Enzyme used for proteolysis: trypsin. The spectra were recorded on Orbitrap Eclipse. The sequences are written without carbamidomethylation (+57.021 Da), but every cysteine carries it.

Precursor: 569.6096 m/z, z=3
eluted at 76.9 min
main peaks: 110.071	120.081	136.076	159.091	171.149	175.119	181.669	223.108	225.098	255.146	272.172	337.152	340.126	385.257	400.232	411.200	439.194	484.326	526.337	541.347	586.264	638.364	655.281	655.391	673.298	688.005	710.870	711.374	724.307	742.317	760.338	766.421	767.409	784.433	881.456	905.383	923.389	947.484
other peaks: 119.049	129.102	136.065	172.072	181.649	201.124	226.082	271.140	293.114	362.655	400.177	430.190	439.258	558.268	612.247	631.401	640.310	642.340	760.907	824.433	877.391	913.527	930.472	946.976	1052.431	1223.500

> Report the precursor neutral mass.
The value is 1705.807 Da, the product of (m/z − 1.00728) and 3.

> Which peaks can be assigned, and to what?
  175.119 y1
  272.172 y2
  385.257 y3
  484.326 y4
  541.347 y5
  655.391 y6
  784.433 y7
  225.098 b2
  340.126 b3
  439.194 b4
  586.264 b5
  673.298 b6
  337.152 b6(2+)
  923.389 b8
  1052.431 b9
  1223.500 b11
  612.247 b11(2+)
  255.146 y2-NH3
  638.364 y6-NH3
  766.421 y7-H2O
  767.409 y7-NH3
  930.472 y8-NH3
  655.281 b6-H2O
  742.317 b7-H2O
  905.383 b8-H2O
  411.200 a4
  558.268 a5
  172.072 int NG
  271.140 int NGV
  293.114 int YE
  110.071 H immonium
  120.081 F immonium
  136.076 Y immonium

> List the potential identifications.
HSDVFSSYENGVIPR
Assignment confidence: very strong, 99%

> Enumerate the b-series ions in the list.
b2, b3, b4, b5, b6, b8, b9 and b11.

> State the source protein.
Steroid C26-monooxygenase (cyp125, P9WPP1), residues 85 to 99.